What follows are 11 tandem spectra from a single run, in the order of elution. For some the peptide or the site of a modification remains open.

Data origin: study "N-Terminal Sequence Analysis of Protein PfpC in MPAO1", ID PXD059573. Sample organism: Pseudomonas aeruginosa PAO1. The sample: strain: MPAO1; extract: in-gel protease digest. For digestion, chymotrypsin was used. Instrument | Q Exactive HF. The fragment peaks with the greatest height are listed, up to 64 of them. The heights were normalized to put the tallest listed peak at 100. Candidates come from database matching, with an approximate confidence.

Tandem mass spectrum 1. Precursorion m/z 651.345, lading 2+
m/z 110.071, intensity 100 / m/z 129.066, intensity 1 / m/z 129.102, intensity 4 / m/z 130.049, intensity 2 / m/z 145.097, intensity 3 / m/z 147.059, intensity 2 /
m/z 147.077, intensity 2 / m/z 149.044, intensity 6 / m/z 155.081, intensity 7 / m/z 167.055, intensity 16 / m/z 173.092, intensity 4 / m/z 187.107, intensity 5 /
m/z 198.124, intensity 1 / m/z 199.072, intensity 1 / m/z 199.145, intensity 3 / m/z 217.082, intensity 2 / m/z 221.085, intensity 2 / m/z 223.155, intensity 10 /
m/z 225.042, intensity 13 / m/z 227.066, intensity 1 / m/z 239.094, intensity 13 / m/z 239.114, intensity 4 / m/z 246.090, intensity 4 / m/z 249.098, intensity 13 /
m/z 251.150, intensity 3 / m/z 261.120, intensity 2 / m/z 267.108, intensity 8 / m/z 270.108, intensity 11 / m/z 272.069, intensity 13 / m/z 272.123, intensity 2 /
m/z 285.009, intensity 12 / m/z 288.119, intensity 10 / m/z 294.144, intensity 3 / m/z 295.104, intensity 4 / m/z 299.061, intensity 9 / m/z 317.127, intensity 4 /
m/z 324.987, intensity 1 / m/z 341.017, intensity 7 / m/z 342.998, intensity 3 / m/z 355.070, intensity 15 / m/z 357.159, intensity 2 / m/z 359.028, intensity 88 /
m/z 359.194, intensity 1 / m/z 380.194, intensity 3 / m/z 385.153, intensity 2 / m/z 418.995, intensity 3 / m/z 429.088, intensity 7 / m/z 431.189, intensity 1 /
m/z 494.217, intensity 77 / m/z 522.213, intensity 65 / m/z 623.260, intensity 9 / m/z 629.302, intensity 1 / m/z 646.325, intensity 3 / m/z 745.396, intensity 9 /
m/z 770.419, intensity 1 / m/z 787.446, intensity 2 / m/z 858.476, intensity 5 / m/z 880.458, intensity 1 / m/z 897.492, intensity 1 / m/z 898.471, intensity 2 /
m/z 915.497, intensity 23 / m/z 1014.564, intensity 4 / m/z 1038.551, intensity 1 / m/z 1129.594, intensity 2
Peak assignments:
mz,ion
147.077,y1
261.120,y2
646.325,y5
745.396,y6
858.476,y7
915.497,y8
1014.564,y9
1129.594,y10
173.092,b2
288.119,b3
129.066,y1-H2O
130.049,y1-NH3
629.302,y5-NH3
897.492,y8-H2O
898.471,y8-NH3
155.081,b2-H2O
270.108,b3-H2O
145.097,a2
Peptide call: ATDVGIVRTQNQ
Confidence: high, 90%

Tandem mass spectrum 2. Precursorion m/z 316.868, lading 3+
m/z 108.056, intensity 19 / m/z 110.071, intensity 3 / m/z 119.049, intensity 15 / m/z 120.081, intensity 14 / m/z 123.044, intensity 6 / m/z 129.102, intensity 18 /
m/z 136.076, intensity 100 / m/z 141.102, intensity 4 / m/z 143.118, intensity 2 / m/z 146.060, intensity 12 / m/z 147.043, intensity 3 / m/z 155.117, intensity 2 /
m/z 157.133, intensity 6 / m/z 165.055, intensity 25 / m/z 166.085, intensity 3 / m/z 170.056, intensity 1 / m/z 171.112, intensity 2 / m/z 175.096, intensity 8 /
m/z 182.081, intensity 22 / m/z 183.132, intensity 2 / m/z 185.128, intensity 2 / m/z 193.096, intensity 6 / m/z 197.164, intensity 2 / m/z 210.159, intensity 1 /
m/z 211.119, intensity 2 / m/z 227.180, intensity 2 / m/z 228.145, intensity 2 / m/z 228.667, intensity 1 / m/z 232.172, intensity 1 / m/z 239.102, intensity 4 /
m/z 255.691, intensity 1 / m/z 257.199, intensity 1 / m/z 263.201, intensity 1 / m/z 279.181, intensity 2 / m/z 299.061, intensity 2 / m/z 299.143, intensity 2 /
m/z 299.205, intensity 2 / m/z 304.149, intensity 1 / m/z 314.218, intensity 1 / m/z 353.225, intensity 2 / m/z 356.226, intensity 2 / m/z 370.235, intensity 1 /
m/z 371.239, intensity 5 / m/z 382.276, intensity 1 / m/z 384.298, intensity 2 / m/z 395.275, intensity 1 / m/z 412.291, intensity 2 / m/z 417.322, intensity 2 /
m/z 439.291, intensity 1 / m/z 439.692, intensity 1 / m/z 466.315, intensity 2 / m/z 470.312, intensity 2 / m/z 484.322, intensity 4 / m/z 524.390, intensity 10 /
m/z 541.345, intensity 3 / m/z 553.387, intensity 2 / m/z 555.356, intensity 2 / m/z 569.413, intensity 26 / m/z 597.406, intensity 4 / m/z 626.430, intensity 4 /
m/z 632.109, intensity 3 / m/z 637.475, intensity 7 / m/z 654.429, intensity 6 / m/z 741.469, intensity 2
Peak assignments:
mz,ion
182.081,y1
239.102,y2
314.218,b3
484.322,b5
597.406,b6
299.205,b6^2
395.275,b4-H2O
466.315,b5-H2O
569.413,a6
412.291,internal KVAI
136.076,immonium Y
Peptide call: GKKVAIIGY
Confidence: high, 90%

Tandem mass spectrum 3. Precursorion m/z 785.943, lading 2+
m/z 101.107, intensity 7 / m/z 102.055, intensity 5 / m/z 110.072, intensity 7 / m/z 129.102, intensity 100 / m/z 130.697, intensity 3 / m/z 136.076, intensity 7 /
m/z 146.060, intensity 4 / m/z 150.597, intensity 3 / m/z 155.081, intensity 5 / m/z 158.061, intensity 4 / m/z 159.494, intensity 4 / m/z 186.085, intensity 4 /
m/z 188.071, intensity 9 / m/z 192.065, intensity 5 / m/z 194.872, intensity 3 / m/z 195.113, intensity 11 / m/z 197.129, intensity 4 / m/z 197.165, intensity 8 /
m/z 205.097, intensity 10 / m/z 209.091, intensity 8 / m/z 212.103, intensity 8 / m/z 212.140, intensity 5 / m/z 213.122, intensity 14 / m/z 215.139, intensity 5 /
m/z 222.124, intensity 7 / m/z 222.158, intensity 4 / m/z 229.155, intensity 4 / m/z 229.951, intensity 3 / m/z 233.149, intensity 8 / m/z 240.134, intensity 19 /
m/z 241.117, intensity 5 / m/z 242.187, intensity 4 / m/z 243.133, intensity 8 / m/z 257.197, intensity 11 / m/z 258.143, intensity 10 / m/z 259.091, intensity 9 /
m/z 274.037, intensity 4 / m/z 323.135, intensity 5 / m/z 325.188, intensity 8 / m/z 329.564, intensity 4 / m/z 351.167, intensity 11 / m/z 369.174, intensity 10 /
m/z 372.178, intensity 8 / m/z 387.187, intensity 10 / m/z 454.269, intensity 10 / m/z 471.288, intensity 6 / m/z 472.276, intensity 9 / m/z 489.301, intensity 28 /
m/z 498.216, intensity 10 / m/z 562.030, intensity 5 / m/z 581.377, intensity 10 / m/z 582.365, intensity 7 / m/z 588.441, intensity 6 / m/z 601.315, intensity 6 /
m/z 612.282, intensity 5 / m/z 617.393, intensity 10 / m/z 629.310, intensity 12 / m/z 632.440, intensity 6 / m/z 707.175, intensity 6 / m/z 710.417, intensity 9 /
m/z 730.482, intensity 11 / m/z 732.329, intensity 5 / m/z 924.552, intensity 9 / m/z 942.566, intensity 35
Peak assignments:
mz,ion
233.149,y2
489.301,y5
617.393,y6
730.482,y7
942.566,y9
258.143,b2
387.187,b3
629.310,b5
215.139,y2-H2O
471.288,y5-H2O
472.276,y5-NH3
924.552,y9-H2O
240.134,b2-H2O
241.117,b2-NH3
369.174,b3-H2O
612.282,b5-NH3
101.107,a1
601.315,a5
372.178,internal EEI
102.055,immonium E
Peptide call: KEEIEPN(+0.98)LKKGATL
Confidence: high, 85%
Other contenders: KEEIEPNLKKGATL as its M+1 isotope (very low, 5%)
The 1 Da shift has two readings: isotope or deamidation.

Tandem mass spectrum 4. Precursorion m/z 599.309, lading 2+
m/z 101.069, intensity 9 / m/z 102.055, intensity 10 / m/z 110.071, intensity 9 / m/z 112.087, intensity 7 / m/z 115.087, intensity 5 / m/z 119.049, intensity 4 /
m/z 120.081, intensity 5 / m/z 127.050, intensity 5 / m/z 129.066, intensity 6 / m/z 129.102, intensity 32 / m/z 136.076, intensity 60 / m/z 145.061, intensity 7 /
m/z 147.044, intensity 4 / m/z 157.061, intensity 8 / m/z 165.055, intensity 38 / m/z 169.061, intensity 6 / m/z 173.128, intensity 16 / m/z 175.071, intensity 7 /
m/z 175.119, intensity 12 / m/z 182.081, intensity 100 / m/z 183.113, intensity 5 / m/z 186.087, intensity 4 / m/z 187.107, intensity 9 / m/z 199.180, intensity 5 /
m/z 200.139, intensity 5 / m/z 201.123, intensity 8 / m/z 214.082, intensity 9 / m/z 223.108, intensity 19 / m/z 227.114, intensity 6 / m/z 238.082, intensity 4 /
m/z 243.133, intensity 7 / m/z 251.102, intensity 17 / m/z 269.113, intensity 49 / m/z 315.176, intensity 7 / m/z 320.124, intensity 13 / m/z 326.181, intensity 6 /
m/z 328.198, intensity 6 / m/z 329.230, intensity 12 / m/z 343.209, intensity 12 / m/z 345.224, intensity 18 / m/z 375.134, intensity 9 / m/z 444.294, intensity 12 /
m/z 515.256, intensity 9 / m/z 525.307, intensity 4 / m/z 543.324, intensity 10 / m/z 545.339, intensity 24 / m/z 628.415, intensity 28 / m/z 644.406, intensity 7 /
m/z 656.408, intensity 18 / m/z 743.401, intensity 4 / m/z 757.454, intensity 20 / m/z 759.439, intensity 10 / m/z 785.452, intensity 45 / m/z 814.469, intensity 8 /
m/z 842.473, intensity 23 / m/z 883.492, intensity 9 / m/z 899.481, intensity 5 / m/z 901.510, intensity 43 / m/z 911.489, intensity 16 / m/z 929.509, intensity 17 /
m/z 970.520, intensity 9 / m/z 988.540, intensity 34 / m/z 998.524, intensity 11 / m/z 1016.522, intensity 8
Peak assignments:
mz,ion
182.081,y1
269.113,y2
187.107,b2
343.209,b3
543.324,b5
656.408,b6
785.452,b7
842.473,b8
929.509,b9
251.102,y2-H2O
326.181,b3-NH3
911.489,b9-H2O
998.524,b10-H2O
628.415,a6
757.454,a7
901.510,a9
127.050,internal GS-H2O
145.061,internal GS
157.061,internal SS-H2O
173.128,internal LS-CO
175.071,internal SS
183.113,internal LS-H2O
201.123,internal LS
243.133,internal LE
102.055,immonium E
112.087,immonium R-NH3
136.076,immonium Y
Peptide call: VSRLSLEGSSY
Confidence: very high, 99%

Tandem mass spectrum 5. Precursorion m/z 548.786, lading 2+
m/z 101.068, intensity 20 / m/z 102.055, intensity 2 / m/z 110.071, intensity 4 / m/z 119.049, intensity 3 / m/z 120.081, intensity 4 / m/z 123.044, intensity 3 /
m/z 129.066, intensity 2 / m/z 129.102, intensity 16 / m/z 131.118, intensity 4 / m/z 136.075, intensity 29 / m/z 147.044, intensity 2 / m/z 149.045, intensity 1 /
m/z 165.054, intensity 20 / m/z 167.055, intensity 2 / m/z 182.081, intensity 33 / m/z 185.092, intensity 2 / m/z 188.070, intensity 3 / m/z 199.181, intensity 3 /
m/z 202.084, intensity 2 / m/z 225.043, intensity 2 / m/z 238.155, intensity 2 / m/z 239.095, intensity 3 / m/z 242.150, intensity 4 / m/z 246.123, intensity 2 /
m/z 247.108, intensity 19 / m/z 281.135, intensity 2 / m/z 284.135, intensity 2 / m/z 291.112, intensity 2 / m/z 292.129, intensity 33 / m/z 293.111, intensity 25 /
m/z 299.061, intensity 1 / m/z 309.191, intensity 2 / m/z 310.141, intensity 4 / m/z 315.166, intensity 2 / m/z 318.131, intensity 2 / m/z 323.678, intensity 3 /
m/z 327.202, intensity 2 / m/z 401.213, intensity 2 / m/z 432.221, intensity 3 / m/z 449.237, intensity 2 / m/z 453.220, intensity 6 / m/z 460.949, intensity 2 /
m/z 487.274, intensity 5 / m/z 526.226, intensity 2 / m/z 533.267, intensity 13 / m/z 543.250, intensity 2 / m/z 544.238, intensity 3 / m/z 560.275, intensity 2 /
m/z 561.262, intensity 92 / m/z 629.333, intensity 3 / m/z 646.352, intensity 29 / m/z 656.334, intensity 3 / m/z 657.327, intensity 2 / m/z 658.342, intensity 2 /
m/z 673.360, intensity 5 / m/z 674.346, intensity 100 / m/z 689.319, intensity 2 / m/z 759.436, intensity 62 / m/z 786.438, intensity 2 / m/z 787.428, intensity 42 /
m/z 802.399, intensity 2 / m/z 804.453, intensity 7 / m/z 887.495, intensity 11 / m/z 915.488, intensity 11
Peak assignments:
mz,ion
182.081,y1
310.141,y2
432.221,b4
561.262,b5
281.135,b5^2
674.346,b6
787.428,b7
915.488,b8
292.129,y2-H2O
293.111,y2-NH3
543.250,b5-H2O
544.238,b5-NH3
656.334,b6-H2O
449.237,b8-H2O^2
533.267,a5
646.352,a6
759.436,a7
887.495,a8
242.150,internal LQ
318.131,internal TSE
102.055,immonium E
136.075,immonium Y
Peptide call: SRTSELLQY
Confidence: very high, 99%

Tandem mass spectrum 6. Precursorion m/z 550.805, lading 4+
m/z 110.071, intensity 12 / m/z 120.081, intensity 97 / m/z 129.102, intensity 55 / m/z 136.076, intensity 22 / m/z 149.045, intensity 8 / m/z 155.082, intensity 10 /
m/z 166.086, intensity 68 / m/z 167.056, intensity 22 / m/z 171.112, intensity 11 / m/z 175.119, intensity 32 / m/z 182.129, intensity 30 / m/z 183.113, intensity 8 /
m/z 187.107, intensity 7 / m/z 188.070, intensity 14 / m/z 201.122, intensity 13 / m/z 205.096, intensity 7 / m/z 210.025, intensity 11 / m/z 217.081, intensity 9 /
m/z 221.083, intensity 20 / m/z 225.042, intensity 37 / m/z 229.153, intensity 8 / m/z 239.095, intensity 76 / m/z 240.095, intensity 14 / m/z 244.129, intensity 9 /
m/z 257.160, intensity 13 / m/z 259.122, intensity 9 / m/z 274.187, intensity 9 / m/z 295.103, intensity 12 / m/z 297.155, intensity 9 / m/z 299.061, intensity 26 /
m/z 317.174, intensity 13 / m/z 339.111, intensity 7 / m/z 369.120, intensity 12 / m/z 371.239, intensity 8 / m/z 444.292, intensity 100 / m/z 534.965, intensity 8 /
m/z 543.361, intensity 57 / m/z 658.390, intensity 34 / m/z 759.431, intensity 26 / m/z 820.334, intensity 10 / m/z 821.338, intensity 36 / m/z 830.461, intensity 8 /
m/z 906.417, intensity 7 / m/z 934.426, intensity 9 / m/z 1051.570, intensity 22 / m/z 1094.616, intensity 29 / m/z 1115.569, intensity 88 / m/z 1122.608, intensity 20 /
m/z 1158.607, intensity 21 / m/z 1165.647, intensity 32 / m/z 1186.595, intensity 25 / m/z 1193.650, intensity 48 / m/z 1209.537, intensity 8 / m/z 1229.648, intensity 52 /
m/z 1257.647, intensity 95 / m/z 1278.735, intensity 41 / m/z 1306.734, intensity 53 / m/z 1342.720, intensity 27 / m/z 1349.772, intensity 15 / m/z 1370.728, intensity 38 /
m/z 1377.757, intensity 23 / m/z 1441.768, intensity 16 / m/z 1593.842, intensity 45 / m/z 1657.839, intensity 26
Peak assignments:
mz,ion
175.119,y1
274.187,y2
444.292,y4
543.361,y5
658.390,y6
759.431,y7
1115.569,b11
1257.647,b13
1370.728,b14
1441.768,b15
1657.839,b17
257.160,y2-NH3
297.155,b4-H2O
1051.570,b11-CH4SO
1122.608,b12-CH4SO
1193.650,b13-CH4SO
1306.734,b14-CH4SO
1593.842,b17-CH4SO
1229.648,a13
Peptide call: SGGIRRVAGM(+15.99)NAALATDVGIVR
Confidence: high, 90%

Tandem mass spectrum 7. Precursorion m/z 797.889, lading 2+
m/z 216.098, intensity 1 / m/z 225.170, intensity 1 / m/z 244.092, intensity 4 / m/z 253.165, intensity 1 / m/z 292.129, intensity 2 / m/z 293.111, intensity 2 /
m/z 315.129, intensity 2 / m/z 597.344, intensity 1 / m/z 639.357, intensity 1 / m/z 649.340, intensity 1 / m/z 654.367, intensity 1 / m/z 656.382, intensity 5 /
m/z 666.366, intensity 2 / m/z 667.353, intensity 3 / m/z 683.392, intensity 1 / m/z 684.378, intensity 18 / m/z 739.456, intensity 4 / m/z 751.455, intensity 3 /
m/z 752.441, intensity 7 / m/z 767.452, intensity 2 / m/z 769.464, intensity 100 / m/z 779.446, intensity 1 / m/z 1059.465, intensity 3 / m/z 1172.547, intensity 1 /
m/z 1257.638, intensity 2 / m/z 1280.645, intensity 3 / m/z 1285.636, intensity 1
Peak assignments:
mz,ion
1280.645,y11
244.092,b2
315.129,b3
1059.465,b10
1172.547,b11
1285.636,b12
292.129,y2-H2O
293.111,y2-NH3
216.098,a2
1257.638,a12
Peptide call: NEAPSSRTSELLQY
Confidence: high, 90%

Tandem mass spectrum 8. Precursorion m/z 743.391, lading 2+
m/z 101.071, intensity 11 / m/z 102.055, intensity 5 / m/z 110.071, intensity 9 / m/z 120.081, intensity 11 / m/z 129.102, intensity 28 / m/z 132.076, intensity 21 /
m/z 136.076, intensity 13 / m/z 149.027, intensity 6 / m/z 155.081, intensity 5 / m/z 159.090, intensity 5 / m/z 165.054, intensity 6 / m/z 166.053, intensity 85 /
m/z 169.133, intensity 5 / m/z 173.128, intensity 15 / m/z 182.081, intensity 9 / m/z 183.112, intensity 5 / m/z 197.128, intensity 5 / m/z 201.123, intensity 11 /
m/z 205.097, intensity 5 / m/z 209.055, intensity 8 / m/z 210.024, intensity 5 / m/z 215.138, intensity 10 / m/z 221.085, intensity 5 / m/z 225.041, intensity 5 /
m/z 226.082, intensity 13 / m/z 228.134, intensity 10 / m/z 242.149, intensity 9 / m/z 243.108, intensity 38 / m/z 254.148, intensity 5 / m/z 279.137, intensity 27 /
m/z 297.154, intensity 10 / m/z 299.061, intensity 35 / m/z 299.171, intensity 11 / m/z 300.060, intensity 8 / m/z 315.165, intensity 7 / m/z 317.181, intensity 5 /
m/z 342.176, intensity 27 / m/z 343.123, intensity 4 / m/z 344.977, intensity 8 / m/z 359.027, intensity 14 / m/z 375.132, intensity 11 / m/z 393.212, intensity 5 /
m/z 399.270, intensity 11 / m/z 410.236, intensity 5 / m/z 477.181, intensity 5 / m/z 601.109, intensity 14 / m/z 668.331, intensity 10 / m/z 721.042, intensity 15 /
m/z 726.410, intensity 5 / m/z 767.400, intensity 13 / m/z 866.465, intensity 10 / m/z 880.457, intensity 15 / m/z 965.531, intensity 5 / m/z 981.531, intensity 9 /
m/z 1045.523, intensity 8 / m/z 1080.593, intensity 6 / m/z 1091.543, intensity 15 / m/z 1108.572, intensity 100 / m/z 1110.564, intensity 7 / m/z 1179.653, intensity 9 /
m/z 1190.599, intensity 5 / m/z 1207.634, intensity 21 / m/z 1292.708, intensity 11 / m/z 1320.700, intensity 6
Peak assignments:
mz,ion
166.053,y1
279.137,y2
1045.523,y9
243.108,b2
342.176,b3
880.457,b8
1108.572,b10
1207.634,b11
102.055,y1-CH4SO
215.138,y2-CH4SO
981.531,y9-CH4SO
226.082,b2-NH3
1091.543,b10-NH3
169.133,internal VP-CO
197.128,internal VP
228.134,internal QV
668.331,internal PRADLD
101.071,immonium Q
Peptide call: NQVVPRADLDVIM(+15.99)
Confidence: very high, 99%

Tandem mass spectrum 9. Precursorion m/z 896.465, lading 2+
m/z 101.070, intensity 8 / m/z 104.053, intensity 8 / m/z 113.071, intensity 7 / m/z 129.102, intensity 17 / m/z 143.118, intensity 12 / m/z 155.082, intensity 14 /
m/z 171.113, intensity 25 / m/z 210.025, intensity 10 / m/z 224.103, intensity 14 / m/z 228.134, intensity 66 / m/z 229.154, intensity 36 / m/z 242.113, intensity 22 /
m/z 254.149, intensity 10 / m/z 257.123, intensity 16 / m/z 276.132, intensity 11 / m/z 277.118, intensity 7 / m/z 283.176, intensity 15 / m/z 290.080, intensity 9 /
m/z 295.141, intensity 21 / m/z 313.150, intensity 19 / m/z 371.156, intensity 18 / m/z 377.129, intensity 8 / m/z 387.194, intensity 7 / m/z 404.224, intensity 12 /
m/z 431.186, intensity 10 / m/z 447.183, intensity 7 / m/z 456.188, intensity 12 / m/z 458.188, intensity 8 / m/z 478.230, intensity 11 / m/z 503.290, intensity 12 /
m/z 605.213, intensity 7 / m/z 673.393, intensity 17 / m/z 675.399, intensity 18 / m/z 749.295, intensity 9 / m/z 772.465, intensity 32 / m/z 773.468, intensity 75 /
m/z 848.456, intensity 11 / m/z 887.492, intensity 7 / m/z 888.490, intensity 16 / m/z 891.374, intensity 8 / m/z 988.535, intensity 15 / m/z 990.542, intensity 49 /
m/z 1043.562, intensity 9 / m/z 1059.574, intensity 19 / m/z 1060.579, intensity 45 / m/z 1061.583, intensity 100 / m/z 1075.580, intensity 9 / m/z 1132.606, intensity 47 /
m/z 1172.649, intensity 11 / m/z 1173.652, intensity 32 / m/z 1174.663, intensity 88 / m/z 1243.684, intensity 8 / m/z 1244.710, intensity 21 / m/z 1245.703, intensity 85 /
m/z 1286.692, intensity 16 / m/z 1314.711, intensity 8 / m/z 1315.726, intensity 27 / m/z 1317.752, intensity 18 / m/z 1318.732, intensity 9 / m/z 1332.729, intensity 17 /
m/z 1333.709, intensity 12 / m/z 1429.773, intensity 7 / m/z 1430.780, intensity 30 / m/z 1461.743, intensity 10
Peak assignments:
mz,ion
478.230,y4
848.456,y7
1075.580,y9
1132.606,y10
1245.703,y11
1332.729,y12
1461.743,y13
1314.711,b13
276.132,y2-H2O
277.118,y2-NH3
1315.726,y12-NH3
242.113,b3-H2O
313.150,b4-H2O
101.070,immonium Q
Peptide call: ASTAESIGNIRTLPSQF
Confidence: high, 90%

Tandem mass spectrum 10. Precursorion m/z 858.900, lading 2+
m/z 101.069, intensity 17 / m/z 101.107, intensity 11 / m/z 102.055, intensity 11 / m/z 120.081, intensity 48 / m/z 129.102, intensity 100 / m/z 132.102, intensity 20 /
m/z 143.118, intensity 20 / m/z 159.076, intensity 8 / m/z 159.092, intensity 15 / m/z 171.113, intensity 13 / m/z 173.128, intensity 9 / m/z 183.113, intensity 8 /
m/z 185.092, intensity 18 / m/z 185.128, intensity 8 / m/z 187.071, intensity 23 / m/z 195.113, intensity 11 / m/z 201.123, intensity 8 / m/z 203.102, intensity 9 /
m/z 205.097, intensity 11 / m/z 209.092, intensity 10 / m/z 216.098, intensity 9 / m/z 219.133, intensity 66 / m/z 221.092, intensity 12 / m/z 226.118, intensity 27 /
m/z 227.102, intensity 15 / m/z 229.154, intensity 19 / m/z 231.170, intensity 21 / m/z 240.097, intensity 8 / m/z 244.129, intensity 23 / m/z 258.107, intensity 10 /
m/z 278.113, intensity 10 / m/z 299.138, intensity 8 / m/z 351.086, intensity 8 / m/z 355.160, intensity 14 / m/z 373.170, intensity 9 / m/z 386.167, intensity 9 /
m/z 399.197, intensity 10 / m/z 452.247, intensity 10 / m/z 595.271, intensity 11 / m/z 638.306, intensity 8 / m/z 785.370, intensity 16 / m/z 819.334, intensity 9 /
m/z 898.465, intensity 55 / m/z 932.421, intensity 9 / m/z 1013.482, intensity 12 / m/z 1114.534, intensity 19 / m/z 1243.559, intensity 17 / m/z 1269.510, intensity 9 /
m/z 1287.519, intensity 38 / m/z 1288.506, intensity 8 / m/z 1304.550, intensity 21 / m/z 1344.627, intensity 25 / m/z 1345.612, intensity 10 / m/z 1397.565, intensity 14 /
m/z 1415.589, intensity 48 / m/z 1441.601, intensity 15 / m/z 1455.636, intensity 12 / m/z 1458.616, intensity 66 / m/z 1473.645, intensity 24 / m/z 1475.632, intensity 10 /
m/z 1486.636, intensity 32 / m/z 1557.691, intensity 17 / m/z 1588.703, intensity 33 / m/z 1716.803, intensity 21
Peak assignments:
mz,ion
132.102,y1
231.170,y2
638.306,y6
785.370,y7
898.465,y8
1013.482,y9
1114.534,y10
1243.559,y11
1344.627,y12
1473.645,y13
1588.703,y14
244.129,b2
373.170,b3
819.334,b7
932.421,b8
1287.519,b11
1415.589,b12
1486.636,b13
1455.636,y13-H2O
226.118,b2-H2O
227.102,b2-NH3
355.160,b3-H2O
1269.510,b11-H2O
1397.565,b12-H2O
101.107,a1
143.118,internal AV-CO
171.113,internal AV
205.097,internal FG
101.069,immonium Q
102.055,immonium E
120.081,immonium F
Peptide call: KDETETDLFGEQAVL + a sodium ion in place of a proton (+21.982 Da) (site open)
Confidence: high, 90%

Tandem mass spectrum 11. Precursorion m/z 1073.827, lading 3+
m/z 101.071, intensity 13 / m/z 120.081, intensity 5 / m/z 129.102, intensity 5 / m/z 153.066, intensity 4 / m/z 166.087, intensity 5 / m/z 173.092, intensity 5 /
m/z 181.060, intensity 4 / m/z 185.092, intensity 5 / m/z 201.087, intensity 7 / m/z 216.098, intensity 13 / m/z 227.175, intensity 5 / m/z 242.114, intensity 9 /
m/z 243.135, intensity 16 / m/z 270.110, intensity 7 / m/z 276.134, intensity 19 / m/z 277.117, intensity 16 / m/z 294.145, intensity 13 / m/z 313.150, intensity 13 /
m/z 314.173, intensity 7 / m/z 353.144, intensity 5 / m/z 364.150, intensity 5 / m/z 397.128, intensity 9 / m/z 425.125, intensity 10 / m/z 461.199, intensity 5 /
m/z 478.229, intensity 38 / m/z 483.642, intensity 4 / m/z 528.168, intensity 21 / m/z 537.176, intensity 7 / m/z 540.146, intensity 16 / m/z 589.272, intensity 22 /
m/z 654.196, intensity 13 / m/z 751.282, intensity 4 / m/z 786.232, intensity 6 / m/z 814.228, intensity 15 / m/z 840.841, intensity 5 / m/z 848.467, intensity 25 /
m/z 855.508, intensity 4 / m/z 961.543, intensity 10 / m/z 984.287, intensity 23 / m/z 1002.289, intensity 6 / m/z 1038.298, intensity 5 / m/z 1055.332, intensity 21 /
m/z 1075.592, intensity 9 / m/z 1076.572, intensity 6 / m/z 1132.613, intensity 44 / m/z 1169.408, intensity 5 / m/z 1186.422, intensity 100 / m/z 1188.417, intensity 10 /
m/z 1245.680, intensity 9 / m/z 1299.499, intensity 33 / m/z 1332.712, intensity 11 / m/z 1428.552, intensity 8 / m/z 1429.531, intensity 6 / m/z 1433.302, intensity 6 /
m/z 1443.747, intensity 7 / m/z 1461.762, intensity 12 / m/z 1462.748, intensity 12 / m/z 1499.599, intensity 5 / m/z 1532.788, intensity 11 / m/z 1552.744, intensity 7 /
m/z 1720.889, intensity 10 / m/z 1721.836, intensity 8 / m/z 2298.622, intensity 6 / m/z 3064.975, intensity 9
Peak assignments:
mz,ion
166.087,y1
294.145,y2
478.229,y4
848.467,y7
961.543,y8
1075.592,y9
1132.613,y10
1245.680,y11
1332.712,y12
1461.762,y13
1532.788,y14
1720.889,y16
425.125,b4
540.146,b5
654.196,b6
814.228,b7
1002.289,b9
537.176,b10^2
1186.422,b11
1299.499,b12
1428.552,b13
1499.599,b14
276.134,y2-H2O
277.117,y2-NH3
364.150,y3-NH3
461.199,y4-NH3
1443.747,y13-H2O
984.287,b9-H2O
1055.332,b10-H2O
528.168,b10-H2O^2
1169.408,b11-NH3
397.128,a4
786.232,a7
173.092,internal TA
185.092,internal PS
201.087,internal EA
216.098,internal SQ
227.175,internal II
243.135,internal IE
313.150,internal PSQ
314.173,internal IEA
101.071,immonium Q
120.081,immonium F
Peptide call: C(+39.99)SGHDNC(+57.02)STAIIEASTAESIGNIRTLPSQF
Confidence: moderate, 70%
Other contenders: none of these (very low, 30%)